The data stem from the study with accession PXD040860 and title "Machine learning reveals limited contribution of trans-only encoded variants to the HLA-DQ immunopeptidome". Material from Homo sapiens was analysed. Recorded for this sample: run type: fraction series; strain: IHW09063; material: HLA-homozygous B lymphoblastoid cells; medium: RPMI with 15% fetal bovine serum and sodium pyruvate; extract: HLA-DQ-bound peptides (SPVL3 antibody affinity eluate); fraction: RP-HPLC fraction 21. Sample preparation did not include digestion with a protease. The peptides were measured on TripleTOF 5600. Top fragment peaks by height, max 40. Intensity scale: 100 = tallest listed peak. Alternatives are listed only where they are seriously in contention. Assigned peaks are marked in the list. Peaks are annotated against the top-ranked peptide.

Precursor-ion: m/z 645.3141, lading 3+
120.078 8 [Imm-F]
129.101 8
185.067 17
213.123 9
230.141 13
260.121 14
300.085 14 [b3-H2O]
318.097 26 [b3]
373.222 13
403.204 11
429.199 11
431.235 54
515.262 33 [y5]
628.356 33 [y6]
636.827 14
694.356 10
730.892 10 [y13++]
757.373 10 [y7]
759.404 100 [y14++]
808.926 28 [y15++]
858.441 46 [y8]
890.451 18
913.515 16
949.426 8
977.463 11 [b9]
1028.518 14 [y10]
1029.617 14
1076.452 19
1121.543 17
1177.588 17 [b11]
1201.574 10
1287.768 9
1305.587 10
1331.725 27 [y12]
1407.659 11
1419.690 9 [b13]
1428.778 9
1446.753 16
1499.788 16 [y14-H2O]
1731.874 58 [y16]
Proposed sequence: DSDVGEFRAVTELGRPDA 0.99
PTMs: none
Chemical formula: C81H128N24O31
Monoisotopic mass: 1932.9177 Da
Bonds covered: 11 of 17
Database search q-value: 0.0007
Precursor neutral mass: 1932.920 Da